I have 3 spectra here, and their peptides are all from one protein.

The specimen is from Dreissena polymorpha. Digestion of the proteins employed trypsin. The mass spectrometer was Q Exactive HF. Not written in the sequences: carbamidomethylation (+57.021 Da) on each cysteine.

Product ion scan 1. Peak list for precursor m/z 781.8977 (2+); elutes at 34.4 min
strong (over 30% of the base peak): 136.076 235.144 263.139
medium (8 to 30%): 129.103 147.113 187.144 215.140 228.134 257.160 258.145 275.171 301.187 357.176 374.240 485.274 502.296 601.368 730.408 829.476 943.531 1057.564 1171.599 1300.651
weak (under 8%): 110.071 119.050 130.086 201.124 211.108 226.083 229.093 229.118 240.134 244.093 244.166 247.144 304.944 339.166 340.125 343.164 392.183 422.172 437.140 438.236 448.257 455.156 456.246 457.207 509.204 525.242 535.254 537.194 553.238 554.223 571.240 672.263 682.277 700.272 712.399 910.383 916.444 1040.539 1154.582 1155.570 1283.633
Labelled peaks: 235.144 -> a2; 136.076 -> immonium Y; 263.139 -> b2; 730.408 -> y6; 502.296 -> y4; 258.145 -> y2-NH3; 374.240 -> y3; 601.368 -> y5; 275.171 -> y2; 147.113 -> y1; 485.274 -> y4-NH3; 228.134 -> VQ internal; 129.103 -> y1-H2O; 257.160 -> y2-H2O; 943.531 -> y8; 357.176 -> EVQ internal; 829.476 -> y7; 1057.564 -> y9; 1300.651 -> y11; 1171.599 -> y10; 226.083 -> EN-H2O internal; 229.118 -> VE internal; 130.086 -> y1-NH3; 229.093 -> NN internal; 392.183 -> b3; 712.399 -> y6-H2O; 457.207 -> VENN internal; 343.164 -> VEN internal; 1154.582 -> y10-NH3; 339.166 -> EVQ-H2O internal; 1283.633 -> y11-NH3; 244.093 -> EN internal; 456.246 -> VEVQ internal; 201.124 -> VE-CO internal; 1040.539 -> y9-NH3; 211.108 -> VE-H2O internal
Top hit: YVENNNVEVQVQK
Probability: 0.99

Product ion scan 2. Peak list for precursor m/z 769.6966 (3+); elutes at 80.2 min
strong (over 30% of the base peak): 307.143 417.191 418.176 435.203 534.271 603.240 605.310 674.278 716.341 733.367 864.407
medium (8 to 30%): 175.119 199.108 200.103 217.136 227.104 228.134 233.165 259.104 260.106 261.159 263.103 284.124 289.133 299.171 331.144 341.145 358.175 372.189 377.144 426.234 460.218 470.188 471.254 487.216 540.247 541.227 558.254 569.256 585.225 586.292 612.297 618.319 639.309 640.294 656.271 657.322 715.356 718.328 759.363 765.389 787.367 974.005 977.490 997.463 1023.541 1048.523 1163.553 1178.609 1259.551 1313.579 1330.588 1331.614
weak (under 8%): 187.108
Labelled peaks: 864.407 -> y7; 603.240 -> PEGGFD internal; 307.143 -> y2; 605.310 -> y5; 418.176 -> y3-NH3; 534.271 -> y4; 417.191 -> y3-H2O; 733.367 -> y6; 716.341 -> y6-NH3; 435.203 -> y3; 657.322 -> b7; 260.106 -> MQ internal; 640.294 -> b7-NH3; 977.490 -> y8; 331.144 -> MQA internal; 1330.588 -> b14; 358.175 -> b4; 227.104 -> PE internal; 997.463 -> b11; 200.103 -> QA internal; 586.292 -> b6; 1048.523 -> y9; 299.171 -> QAV internal; 228.134 -> NL internal; 372.189 -> SGNL internal; 1163.553 -> y10; 259.104 -> SGN internal; 1259.551 -> b13; 263.103 -> FD internal; 471.254 -> b5; 284.124 -> DAP internal; 341.145 -> b4-NH3; 377.144 -> GGFD internal; 289.133 -> y2-H2O; 569.256 -> b6-NH3; 639.309 -> b7-H2O; 1313.579 -> b14-NH3; 199.108 -> PE-CO internal; 187.108 -> b2
Top hit: VSGNLDAPEGGFDAIMQAVQCK
Probability: 0.99

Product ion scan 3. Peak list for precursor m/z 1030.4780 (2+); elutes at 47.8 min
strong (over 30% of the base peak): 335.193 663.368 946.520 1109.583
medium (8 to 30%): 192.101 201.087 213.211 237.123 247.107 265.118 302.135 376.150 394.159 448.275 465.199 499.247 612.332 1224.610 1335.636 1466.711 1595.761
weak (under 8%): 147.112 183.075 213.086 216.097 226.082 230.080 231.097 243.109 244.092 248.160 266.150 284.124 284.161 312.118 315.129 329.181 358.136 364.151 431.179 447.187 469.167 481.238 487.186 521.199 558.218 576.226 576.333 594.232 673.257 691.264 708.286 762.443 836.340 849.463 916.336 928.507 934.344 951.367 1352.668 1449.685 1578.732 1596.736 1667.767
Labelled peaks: 946.520 -> y9; 663.368 -> y6; 1109.583 -> y10; 335.193 -> y3; 247.107 -> b2-H2O; 1224.610 -> y11; 376.150 -> b3-H2O; 448.275 -> y4; 1466.711 -> y13; 265.118 -> b2; 237.123 -> a2; 612.332 -> PSVSQI internal; 465.199 -> b4; 394.159 -> b3; 1595.761 -> y14; 499.247 -> PSVSQ internal; 302.135 -> TEA internal; 201.087 -> EA internal; 1335.636 -> y12-NH3; 576.333 -> y5; 358.136 -> NQD internal; 1352.668 -> y12; 762.443 -> y7; 431.179 -> TEAE internal; 147.112 -> y1; 243.109 -> NQ internal; 447.187 -> b4-H2O; 849.463 -> y8; 928.507 -> y9-H2O; 226.082 -> EN-H2O internal; 216.097 -> SQ internal; 248.160 -> y2; 951.367 -> b8; 231.097 -> TE internal; 576.226 -> b5-H2O; 691.264 -> b6-NH3; 934.344 -> b8-NH3; 244.092 -> EN internal; 329.181 -> SQI internal; 213.086 -> TE-H2O internal; 183.075 -> EA-H2O internal; 284.161 -> PSV internal; 521.199 -> NQDY internal; 284.124 -> TEA-H2O internal; 1578.732 -> y14-NH3; 594.232 -> b5; 315.129 -> AEN internal; 1449.685 -> y13-NH3; 836.340 -> b7; 266.150 -> PSV-H2O internal; 708.286 -> b6
Top hit: YTEAENQDYPSVSQISTK
Probability: 0.99

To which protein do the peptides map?
Integrin beta (DPMN_036861, A0A9D4MDC5).

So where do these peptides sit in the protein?
VSGNLDAPEGGFDAIMQAVQCK (106-127), YTEAENQDYPSVSQISTK (175-192), YVENNNVEVQVQK (578-590).

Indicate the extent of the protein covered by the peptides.
53 of 680 residues covered (8%).